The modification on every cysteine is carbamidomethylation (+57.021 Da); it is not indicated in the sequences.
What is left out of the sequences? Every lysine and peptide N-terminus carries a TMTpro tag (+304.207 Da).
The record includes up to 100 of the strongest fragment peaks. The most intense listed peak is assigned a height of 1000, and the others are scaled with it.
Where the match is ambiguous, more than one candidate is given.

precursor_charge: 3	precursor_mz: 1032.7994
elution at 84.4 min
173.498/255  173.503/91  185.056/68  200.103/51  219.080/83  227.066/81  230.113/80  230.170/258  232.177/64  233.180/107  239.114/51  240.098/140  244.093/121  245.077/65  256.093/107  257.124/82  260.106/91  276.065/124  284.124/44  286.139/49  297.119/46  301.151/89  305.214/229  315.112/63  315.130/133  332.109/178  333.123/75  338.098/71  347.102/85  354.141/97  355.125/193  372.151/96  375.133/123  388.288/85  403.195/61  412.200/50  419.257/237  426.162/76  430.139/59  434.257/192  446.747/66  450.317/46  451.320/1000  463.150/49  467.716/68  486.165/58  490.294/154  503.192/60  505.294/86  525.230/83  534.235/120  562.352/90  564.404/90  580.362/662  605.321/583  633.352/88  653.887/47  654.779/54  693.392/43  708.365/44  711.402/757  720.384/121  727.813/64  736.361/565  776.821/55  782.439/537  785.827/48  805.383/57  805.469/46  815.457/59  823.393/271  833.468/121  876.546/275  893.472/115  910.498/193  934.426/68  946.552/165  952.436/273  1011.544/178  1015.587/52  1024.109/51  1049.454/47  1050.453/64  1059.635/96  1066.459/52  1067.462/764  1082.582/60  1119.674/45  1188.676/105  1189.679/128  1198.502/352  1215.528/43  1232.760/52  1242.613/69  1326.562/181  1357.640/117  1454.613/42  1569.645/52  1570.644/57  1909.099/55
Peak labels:
200.103 internal QA
219.080 internal MS
227.066 internal ED-H2O
230.113 internal TQ
244.093 internal QD
245.077 internal ED
257.124 internal QQ
260.106 internal MQ
276.065 internal DC
286.139 internal DAV
301.151 internal ATQ
305.214 whole tag
315.112 internal CAT-H2O
315.130 internal QDA
332.109 internal SED
333.123 internal CAT
347.102 internal DCA
372.151 internal QQD
375.133 internal DMQ
419.257 b1
446.747 y5-H2O++
451.320 y1
463.150 internal DMSE
490.294 b2
503.192 internal DMQQ
562.352 y2-H2O
580.362 y2
605.321 b3
693.392 y3-H2O
708.365 a4
711.402 y3
736.361 b4
782.439 y4
805.383 b5-H2O
823.393 b5
893.472 y5-NH3
910.498 y5
934.426 b6-H2O
952.436 b6
1011.544 y6
1049.454 b7-H2O
1067.462 b7
1082.582 y7
1198.502 b8
1242.613 y8
1326.562 b9
1357.640 y9
1454.613 b10
1569.645 b11
1570.644 b11 13C
Call: NADMSEDMQQDAVDCATQAMEK
Match probability: 99%
Other contenders: none close
Monoisotopic mass: 3095.3801 Da | Error: -1.2 ppm | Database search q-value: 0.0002 | From protein: Dynein light chain 2, cytoplasmic (Dynll2, Q78P75) | Measured neutral mass: 3095.376 Da | Order not shown by the fragments: A12-V13

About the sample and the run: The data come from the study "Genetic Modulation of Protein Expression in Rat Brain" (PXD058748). Species of origin: Rattus norvegicus. Sample conditions: material: whole brain. Digestion protease: trypsin. The mass spectrometer used was Orbitrap Fusion, with HCD as the fragmentation method.